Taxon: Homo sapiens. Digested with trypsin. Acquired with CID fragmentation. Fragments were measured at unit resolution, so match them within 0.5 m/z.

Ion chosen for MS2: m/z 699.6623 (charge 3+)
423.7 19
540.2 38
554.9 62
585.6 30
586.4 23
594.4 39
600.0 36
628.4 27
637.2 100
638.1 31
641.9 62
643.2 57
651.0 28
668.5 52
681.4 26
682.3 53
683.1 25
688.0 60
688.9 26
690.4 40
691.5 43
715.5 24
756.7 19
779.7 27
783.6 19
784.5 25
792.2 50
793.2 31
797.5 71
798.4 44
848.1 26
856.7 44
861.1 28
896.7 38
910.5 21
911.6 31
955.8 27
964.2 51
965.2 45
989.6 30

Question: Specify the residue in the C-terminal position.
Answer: Arginine (R)

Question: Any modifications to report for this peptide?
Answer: Yes, the following: carbamidomethylation on C9.

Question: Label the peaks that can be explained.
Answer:
m/z 540.2: y_4
m/z 554.9: y_9²⁺
m/z 594.4: b_11²⁺
m/z 651.0: b_12²⁺
m/z 668.5: y_5
m/z 715.5: b_13²⁺
m/z 756.7: y_12²⁺
m/z 779.7: b_14²⁺
m/z 792.2: y_13²⁺
m/z 797.5: y_6
m/z 798.4: y_6 isotope
m/z 856.7: y_14²⁺
m/z 861.1: b_15²⁺
m/z 896.7: b_16²⁺
m/z 910.5: y_7
m/z 964.2: y_16²⁺
m/z 989.6: b_9

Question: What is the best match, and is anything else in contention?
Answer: AVSQEADKC[Carbamidomethyl]PTLEQYAMR
ID confidence: 99%

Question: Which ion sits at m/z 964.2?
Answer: For m/z 964.2, the assignment is y_16²⁺: the last 16 residues (SQEADKCPTLEQYAMR), charge 2+.

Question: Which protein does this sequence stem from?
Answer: T-complex protein 1 subunit epsilon (CCT5, P48643), residues 432 to 449.

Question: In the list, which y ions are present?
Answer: y4, y5, y6, y7, y9, y12, y13, y14 and y16.

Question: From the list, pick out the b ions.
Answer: b9, b11, b12, b13, b14, b15 and b16.